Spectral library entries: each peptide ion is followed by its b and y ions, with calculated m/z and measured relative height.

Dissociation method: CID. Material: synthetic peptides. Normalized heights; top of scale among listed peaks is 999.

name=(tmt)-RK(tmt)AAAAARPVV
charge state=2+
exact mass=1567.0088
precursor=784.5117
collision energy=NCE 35
314.2074, 10 = y3+
386.2713, 51 = b1+
470.3085, 93 = y4+
478.8239, 21 = b5++
514.3425, 51 = b6++
541.3456, 82 = y5+
549.8610, 103 = b7++
591.8796, 51 = y10++
612.3828, 31 = y6+
627.9116, 999 = b8++
676.4380, 51 = b9++
683.4199, 21 = y7+
725.9722, 679 = b10++
743.5292, 31 = b2+
754.4570, 525 = y8+
814.5663, 10 = b3+
825.4941, 72 = y9+
956.6406, 21 = b5+
1027.6776, 31 = b6+
1098.7148, 51 = b7+
1182.7520, 82 = y10+

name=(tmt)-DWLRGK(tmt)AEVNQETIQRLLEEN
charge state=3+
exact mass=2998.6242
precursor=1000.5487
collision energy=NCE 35
345.1971, 233 = b1+
531.2765, 67 = b2+
607.8741, 100 = b6++
643.3927, 133 = b7++
644.3605, 100 = b3+
707.9140, 766 = b8++
743.8784, 67 = y12++
757.4482, 266 = b9++
773.4152, 100 = y6+
793.4127, 67 = y13++
800.4617, 200 = b4+
814.4697, 300 = b10++
857.4831, 67 = b5+
878.4990, 433 = b11++
893.4525, 67 = y15++
901.4738, 133 = y7+
943.0203, 999 = b12++
1014.5579, 67 = y8+
1050.0861, 100 = b14++
1072.0814, 33 = y16++
1100.5922, 233 = y17++
1114.1154, 200 = b15++
1115.6055, 266 = y9+
1178.6427, 33 = y18++
1192.1660, 67 = b16++
1214.7410, 33 = b6+
1235.1848, 67 = y19++
1244.6481, 67 = y10+
1248.7080, 100 = b17++
1305.2500, 167 = b18++
1328.2245, 366 = y20++
1369.7714, 200 = b19++
1372.7067, 33 = y11+
1414.8207, 366 = b8+
1434.2926, 33 = b20++
1486.7496, 67 = y12+
1585.8180, 100 = y13+

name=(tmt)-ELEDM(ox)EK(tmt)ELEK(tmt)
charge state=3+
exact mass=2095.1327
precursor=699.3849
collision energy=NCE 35
376.2757, 250 = y1+
505.3183, 250 = y2+
552.8551, 250 = y5++
618.4024, 250 = y3+
690.8941, 500 = y7++
716.3664, 999 = b4+

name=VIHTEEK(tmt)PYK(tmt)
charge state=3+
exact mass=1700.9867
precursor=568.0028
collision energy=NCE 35
350.2187, 80 = b3+
376.2757, 40 = y1+
451.2664, 30 = b4+
497.3285, 999 = y4++
533.8083, 609 = b7++
539.3391, 50 = y2+
561.8498, 120 = y5++
580.3090, 20 = b5+
626.3711, 180 = y6++
636.3918, 370 = y3+
663.8664, 20 = b9++
676.8950, 480 = y7++
709.3515, 30 = b6+
745.4244, 170 = y8++
801.9664, 10 = y9++

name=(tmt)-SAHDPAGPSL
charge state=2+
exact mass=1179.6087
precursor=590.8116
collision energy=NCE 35
219.1339, 50 = y2+
316.1867, 250 = y3+
317.2022, 50 = b1+
369.1926, 70 = b5++
373.2082, 180 = y4+
388.2393, 50 = b2+
404.7112, 210 = b6++
432.7141, 30 = y9++
433.2219, 260 = b7++
444.2453, 30 = y5+
481.7483, 170 = b8++
525.2983, 789 = b3+
541.2980, 709 = y6+
640.3252, 999 = b4+
656.3250, 130 = y7+
737.3780, 40 = b5+
793.3839, 20 = y8+
808.4151, 529 = b6+
864.4210, 40 = y9+
865.4365, 549 = b7+

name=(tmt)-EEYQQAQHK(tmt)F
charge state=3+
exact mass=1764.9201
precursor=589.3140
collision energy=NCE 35
330.7052, 354 = y3++
359.2128, 62 = b1+
394.7345, 42 = y4++
430.2530, 167 = y5++
488.2554, 395 = b2+
494.2823, 42 = y6++
523.3442, 936 = y2+
558.3116, 83 = y7++
622.2989, 500 = b8++
639.8433, 104 = y8++
651.3187, 583 = b3+
660.4031, 999 = y3+
704.3646, 62 = y9++
779.3773, 500 = b4+
788.4617, 271 = y4+
859.4988, 167 = y5+
907.4359, 271 = b5+
978.4730, 291 = b6+
987.5573, 42 = y6+
1106.5316, 312 = b7+

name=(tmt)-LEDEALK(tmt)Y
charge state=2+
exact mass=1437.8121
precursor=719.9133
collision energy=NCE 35
343.2543, 130 = b1+
472.2969, 230 = b2+
539.3391, 240 = y2+
587.3238, 999 = b3+
629.3764, 949 = b7++
652.4232, 160 = y3+
723.4603, 60 = y4+
787.4035, 190 = b5+
852.5028, 779 = y5+
900.4876, 260 = b6+
967.5298, 270 = y6+
1096.5724, 250 = y7+

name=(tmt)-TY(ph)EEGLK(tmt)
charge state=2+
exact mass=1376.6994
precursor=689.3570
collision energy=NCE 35
331.2179, 140 = b1+
338.2156, 30 = y4++
376.2757, 999 = y1+
402.7369, 50 = y5++
489.3598, 290 = y2+
524.2517, 60 = y6++
546.3813, 859 = y3+
574.2476, 120 = b2+
675.4238, 569 = y4+
703.2902, 310 = b3+
804.4664, 250 = y5+
832.3327, 679 = b4+
889.3542, 260 = b5+
1002.4382, 579 = b6+
1047.4961, 150 = y6+

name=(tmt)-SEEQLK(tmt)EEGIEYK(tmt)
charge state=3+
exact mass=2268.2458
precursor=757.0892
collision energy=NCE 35
317.2022, 16 = b1+
376.2757, 145 = y1+
419.7472, 16 = y5++
446.2448, 129 = b2+
539.3391, 403 = y2+
548.7898, 16 = y7++
575.2874, 161 = b3+
587.3476, 322 = b6++
651.8689, 500 = b7++
668.3817, 338 = y3+
703.3460, 145 = b4+
716.3902, 999 = b8++
727.4188, 177 = y8++
744.9009, 242 = b9++
781.4657, 64 = y4+
783.9608, 129 = y9++
801.4430, 306 = b10++
816.4301, 64 = b5+
838.4872, 580 = y5+
847.9901, 306 = y10++
865.9643, 403 = b11++
912.5114, 177 = y11++
967.5298, 242 = y6+
977.0327, 64 = y12++
1096.5724, 161 = y7+
1453.8303, 16 = y8+
1601.8787, 16 = b10+

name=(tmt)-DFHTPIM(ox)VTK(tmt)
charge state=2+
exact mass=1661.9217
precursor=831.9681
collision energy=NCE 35
345.1971, 400 = b1+
376.2757, 400 = y1+
477.3234, 200 = y2+
492.2656, 300 = b2+
576.3918, 200 = y3+
629.3245, 599 = b3+
659.8732, 300 = y9++
723.4272, 100 = y4+
730.3721, 899 = b4+
933.5640, 999 = y6+
940.5090, 100 = b6+
1034.6117, 400 = y7+
1171.6707, 200 = y8+
1318.7390, 200 = y9+